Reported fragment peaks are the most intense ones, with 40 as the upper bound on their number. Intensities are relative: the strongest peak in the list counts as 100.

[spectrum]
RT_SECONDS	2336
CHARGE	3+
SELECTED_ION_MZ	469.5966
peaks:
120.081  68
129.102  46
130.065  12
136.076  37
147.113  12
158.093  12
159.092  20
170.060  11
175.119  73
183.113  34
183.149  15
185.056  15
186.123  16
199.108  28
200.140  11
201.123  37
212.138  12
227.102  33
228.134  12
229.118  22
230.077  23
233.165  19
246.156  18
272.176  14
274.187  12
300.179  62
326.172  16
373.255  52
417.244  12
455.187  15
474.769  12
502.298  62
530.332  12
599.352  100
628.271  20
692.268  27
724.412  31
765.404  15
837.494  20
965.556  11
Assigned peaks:
175.119,y1 +R
417.244,y3 +LE
530.332,y4 +I
724.412,y6 +GH
837.494,y7 +L
965.556,y8 +Q
229.118,b2 +LD
158.093,y1-NH3
474.769,y8-NH3 2+
201.123,a2
ID: LDNVQLGHILER (prob. 99%)
Theoretical neutral mass: 1405.7678 Da
Share of listed intensity explained: 22%
Protein: ATP-binding cassette sub-family D member 3 (Abcd3, P55096)
Location: 546-557
Taxon: Mus musculus
Precursor neutral mass: 1405.768 Da
Residues the ladder does not order: L1-D2, N3-V4, G7-H8, L10-E11

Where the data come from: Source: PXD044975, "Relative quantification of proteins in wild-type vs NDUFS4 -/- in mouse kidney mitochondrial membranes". In terms of species, the sample is from Mus musculus. Kidney mitochondrial membranes (20 µg) digested with trypsin in 0.5% deoxycholate for 48 h; deoxycholate removed by ethyl acetate extraction; nano C18 reverse-phase LC, 84 min gradient; Q Exactive Plus, HCD top-10 DDA, label-free. Sample conditions: material: kidney mitochondrial membranes; genotype: Ndufs4 knockout (-/-); health: Leigh syndrome model; time: age 4-5 weeks. Proteolysis was carried out with trypsin. Fragmentation = HCD.